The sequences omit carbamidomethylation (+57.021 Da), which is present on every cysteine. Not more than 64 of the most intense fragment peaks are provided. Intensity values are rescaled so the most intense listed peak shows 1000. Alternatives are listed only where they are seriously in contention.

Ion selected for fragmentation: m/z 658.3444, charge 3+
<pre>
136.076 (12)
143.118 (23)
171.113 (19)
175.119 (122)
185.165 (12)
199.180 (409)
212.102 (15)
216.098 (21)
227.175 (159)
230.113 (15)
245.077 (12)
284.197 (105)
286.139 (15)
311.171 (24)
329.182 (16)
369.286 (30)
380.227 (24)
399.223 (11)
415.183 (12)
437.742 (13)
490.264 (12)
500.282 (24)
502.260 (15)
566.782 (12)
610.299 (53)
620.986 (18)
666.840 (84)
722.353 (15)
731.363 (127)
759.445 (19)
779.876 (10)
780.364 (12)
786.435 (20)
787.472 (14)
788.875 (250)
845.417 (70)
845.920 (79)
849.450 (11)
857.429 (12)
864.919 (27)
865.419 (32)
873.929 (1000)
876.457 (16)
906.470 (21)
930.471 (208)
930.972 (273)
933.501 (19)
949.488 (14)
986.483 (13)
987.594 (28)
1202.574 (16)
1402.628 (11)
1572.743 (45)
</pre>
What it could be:
  ILGLDELSEEDRLTVDR, high, 99%
Mods: none | Elemental formula: C83H141N23O32 | Calculated mass: 1972.0113 Da | Mass error: +0.0 ppm | Bonds covered: 13 of 16 | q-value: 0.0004 | Organism: Synechocystis sp. | Order not shown by the fragments: R12-L13, T14-D16
Fragment ions: y1 175.119; y4 490.264; y6 759.445; y6++ 380.227; y7++ 437.742; y8++ 502.260; y9++ 566.782; y10++ 610.299; y11++ 666.840; y12++ 731.363; y13++ 788.875; y14++ 845.417; y15++ 873.929; y16++ 930.471; b2 227.175; b3 284.197; y8-NH3 986.483; y10-NH3 1202.574; y12-H2O++ 722.353; y13-H2O++ 779.876; y13-NH3++ 780.364; y15-H2O++ 864.919; y15-NH3++ 865.419; a2 199.180; int. LG-CO 143.118; int. LG 171.113; int. DE 245.077; int. GLD 286.139; int. LGLD 399.223; int. GLDE 415.183; y14++ isotope 845.920; y16++ isotope 930.972

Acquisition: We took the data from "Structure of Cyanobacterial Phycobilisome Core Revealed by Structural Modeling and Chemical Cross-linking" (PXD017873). The sample derives from Synechocystis sp. PCC 6803 substr. GT-S. Phycobilisome core was cross-linked with BS3-H12/D12 (10-, 50- or 100-fold excess), quenched with Tris, desalted and acetone precipitated. It was reduced with TCEP, alkylated with iodoacetamide and digested with Lys-C and trypsin, then analysed by LC-MS/MS on a Q Exactive HF. Recorded for this sample: treatment: BS3 chemical cross-linking. Protein cleavage by trypsin. Acquisition instrument: Q Exactive HF.